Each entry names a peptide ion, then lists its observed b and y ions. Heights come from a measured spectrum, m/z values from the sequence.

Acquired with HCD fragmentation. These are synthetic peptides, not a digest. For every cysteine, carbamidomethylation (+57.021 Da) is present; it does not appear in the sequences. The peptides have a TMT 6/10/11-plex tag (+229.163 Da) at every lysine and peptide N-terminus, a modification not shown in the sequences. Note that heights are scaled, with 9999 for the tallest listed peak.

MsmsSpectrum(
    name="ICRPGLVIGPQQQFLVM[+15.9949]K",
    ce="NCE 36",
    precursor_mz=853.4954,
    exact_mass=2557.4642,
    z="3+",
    peaks=[(311.69, 349, "y3 2+"), (330.20, 349, "b3 2+"), (343.25, 1860, "b1"), (376.28, 9999, "y1"), (463.78, 349, "b6 2+"), (503.28, 465, "b2"), (513.31, 1511, "b7 2+"), (523.31, 2209, "y2"), (569.85, 1163, "b8 2+"), (598.36, 2209, "b9 2+"), (622.38, 2209, "y3"), (646.89, 814, "b10 2+"), (659.39, 698, "b3"), (682.38, 349, "y9 2+"), (710.92, 3488, "b11 2+"), (735.46, 1860, "y4"), (774.95, 4650, "b12 2+"), (813.46, 581, "b5"), (816.97, 581, "y12 2+"), (838.98, 8022, "b13 2+"), (882.53, 1511, "y5"), (912.51, 4419, "b14 2+"), (926.54, 814, "b6"), (969.05, 3371, "b15 2+"), (1010.59, 1279, "y6"), (1018.59, 1395, "b16 2+"), (1025.61, 1860, "b7"), (1138.70, 2558, "b8"), (1195.72, 2093, "b9"), (1420.83, 1047, "b11"), (1548.89, 1395, "b12")]
)

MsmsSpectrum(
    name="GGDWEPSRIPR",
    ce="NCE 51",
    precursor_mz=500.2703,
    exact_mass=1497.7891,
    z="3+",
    peaks=[(175.12, 3100, "y1"), (271.18, 200, "y4 2+"), (272.17, 2500, "y2"), (287.19, 600, "b1"), (314.70, 100, "y5 2+"), (344.21, 1100, "b2"), (363.22, 1000, "y6 2+"), (385.26, 800, "y3"), (459.24, 9999, "b3"), (520.79, 100, "y8 2+"), (645.32, 700, "b4"), (725.44, 200, "y6"), (774.36, 300, "b5")]
)

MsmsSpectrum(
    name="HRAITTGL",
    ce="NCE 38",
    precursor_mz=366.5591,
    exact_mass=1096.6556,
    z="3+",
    peaks=[(132.10, 9999, "y1"), (184.12, 200, "b1 2+"), (189.12, 3300, "y2"), (262.17, 6401, "b2 2+"), (290.17, 300, "y3"), (297.69, 4899, "b3 2+"), (354.23, 2500, "b4 2+"), (367.23, 1600, "b1"), (404.75, 2700, "b5 2+"), (455.28, 2300, "b6 2+"), (483.79, 1500, "b7 2+"), (523.33, 500, "b2"), (594.37, 300, "b3"), (808.50, 200, "b5")]
)